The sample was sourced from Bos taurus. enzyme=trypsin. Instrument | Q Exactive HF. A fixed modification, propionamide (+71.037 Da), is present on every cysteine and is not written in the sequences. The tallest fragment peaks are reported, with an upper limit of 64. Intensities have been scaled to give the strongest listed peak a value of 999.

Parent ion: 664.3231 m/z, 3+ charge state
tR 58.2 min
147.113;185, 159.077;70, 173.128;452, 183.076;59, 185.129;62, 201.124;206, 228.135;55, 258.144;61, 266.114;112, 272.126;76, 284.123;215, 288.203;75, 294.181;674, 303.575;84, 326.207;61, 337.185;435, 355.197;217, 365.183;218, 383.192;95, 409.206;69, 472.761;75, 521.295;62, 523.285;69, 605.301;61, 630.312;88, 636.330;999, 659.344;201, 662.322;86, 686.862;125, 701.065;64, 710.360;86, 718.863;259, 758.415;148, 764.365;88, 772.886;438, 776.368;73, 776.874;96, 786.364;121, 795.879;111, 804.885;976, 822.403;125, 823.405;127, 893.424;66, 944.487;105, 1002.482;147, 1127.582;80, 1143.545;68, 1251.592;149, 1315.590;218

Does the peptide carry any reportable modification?
Yes, report cyclisation to pyroglutamate on the N-terminus and oxidation on M14.

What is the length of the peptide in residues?
Its length is 18 residues.

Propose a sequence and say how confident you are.
* (pyro)-QATVGDINTERPGM(ox)LDFK - 0.99

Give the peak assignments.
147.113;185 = y1, 159.077;70 = ?, 173.128;452 = ?, 183.076;59 = b2, 185.129;62 = ?, 201.124;206 = ?, 228.135;55 = ?, 258.144;61 = int. TVG, 266.114;112 = b3-H2O, 272.126;76 = int. VGD, 284.123;215 = b3, 288.203;75 = ?, 294.181;674 = y2, 303.575;84 = ?, 326.207;61 = ?, 337.185;435 = ?, 355.197;217 = a4, 365.183;218 = b4-H2O, 383.192;95 = b4, 409.206;69 = y3, 472.761;75 = ?, 521.295;62 = ?, 523.285;69 = ?, 605.301;61 = y10^2, 630.312;88 = ?, 636.330;999 = ?, 659.344;201 = ?, 662.322;86 = y11^2, 686.862;125 = y12-CH4SO^2, 701.065;64 = ?, 710.360;86 = ?, 718.863;259 = y12^2, 758.415;148 = ?, 764.365;88 = ?, 772.886;438 = y14-CH4SO^2, 776.368;73 = ?, 776.874;96 = ?, 786.364;121 = ?, 795.879;111 = y14-H2O^2, 804.885;976 = y14^2, 822.403;125 = ?, 823.405;127 = y7, 893.424;66 = ?, 944.487;105 = ?, 1002.482;147 = ?, 1127.582;80 = ?, 1143.545;68 = ?, 1251.592;149 = ?, 1315.590;218 = ?

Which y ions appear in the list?
y1, y2, y3, y7, y10, y11, y12 and y14.

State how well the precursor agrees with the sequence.
The theoretical m/z is 664.3228, which gives an error of +0.4 ppm.

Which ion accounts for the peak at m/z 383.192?
That's b4 at m/z 383.192, in other words the first 4 residues (QATV), charge 1+.

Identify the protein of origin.
Acyl-CoA-binding protein (DBI, P07107), residues 34 to 51.